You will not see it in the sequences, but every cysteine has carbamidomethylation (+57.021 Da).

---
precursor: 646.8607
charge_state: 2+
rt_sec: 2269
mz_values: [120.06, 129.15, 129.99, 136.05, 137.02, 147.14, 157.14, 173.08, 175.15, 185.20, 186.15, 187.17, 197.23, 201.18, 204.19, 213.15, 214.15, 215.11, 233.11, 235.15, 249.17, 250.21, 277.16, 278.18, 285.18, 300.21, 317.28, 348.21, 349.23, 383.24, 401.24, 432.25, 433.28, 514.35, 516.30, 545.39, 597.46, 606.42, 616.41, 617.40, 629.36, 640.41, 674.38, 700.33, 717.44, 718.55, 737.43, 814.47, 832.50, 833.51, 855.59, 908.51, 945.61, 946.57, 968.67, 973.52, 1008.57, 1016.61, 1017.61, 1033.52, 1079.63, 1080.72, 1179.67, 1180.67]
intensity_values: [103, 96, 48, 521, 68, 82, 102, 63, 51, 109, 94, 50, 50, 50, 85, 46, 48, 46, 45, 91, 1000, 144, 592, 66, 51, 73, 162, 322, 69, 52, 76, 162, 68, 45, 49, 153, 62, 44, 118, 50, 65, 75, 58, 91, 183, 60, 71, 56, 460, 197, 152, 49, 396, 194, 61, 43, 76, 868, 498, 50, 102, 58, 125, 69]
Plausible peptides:
1. LYALDTALDLGK: 0.99
Elemental formula: C59H97N13O19; Theoretical neutral mass: 1291.7024 Da; Intensity explained: 71%; Cleavages seen: 11 of 11; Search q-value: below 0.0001; Protein match: PEBP family protein (Nmar_0074, A9A113); Location: 110-121; Species: Nitrosopumilus maritimus; Precursor neutral mass: 1291.707 Da
Fragment ions:
mz,ion
249.17,a(2)
1016.61,y(10)
277.16,b(2)
136.05,immonium Y
1017.61,y(10) M+1
832.50,y(8)
945.61,y(9)
348.21,b(3)
833.51,y(8) M+1
946.57,y(9) M+1
717.44,y(7)
432.25,y(4)
317.28,y(3)
545.39,y(5)
1179.67,y(11)
616.41,y(6)
129.15,y(1)-18
700.33,y(7)-17
204.19,y(2)
147.14,y(1)
300.21,y(3)-17
1180.67,y(11) M+1
718.55,y(7) M+1
814.47,y(8)-18
617.40,y(6) M+1

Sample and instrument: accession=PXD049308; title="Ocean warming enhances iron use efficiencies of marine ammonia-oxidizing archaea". Organism: Nitrosopumilus maritimus SCM1. Recorded for this sample: strain: SCM1; material: whole cells; medium: trace metal clean medium with 1 mM ammonia. The digest was prepared with trypsin. Data were collected on Orbitrap Fusion. Fragments were measured at unit resolution, so match them within 0.5 m/z.